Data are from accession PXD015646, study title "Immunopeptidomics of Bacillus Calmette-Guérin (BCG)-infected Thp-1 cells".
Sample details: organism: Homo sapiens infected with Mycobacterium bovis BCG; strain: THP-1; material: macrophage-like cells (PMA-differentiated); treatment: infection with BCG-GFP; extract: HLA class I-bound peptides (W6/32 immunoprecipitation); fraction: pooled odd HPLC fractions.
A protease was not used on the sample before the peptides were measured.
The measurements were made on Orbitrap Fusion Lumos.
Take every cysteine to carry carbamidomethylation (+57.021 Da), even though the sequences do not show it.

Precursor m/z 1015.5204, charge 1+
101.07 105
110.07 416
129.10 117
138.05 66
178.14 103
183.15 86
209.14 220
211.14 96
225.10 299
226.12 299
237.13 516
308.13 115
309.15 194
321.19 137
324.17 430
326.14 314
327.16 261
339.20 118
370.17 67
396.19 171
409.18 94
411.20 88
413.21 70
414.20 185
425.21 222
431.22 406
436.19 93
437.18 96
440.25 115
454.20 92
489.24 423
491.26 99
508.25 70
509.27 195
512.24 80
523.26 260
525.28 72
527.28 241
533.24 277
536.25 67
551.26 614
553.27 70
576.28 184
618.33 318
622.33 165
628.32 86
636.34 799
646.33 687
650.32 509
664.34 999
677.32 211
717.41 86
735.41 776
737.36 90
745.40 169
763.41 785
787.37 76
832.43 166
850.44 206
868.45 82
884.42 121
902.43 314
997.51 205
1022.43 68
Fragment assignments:
Imm-Q: 101.07
Imm-H: 110.07
a2: 183.15
b2: 211.14
int(TSH-H2O): 308.13
int(PQT-H2O): 309.15
int(SHV): 324.17
int(TSH): 326.14
int(PQT): 327.16
b3: 339.20
int(SHVS): 411.20
int(PQTS): 414.20
int(TSHV): 425.21
b4: 440.25
int(QTSH): 454.20
y4: 489.24
b5-H2O: 509.27
b5: 527.28
int(PQTSH): 551.26
y5: 576.28
a6: 636.34
b6-H2O: 646.33
int(PQTSHV): 650.32
b6: 664.34
y6: 677.32
a7: 735.41
b7-H2O: 745.40
b7: 763.41
y7-H2O: 787.37
b8-H2O: 832.43
b8: 850.44
y8-H2O: 884.42
y8: 902.43
p-H2O: 997.51
Top candidate: LPQTSHVSF, probability 99%
Elemental formula: C46H70N12O14
Intensity explained: 69%
Bond coverage: 8 of 8
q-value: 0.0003
Source protein: Protein downstream neighbor of Son (DONSON, Q9NYP3)
Position in protein: 132-140
Neutral mass: 1014.513 Da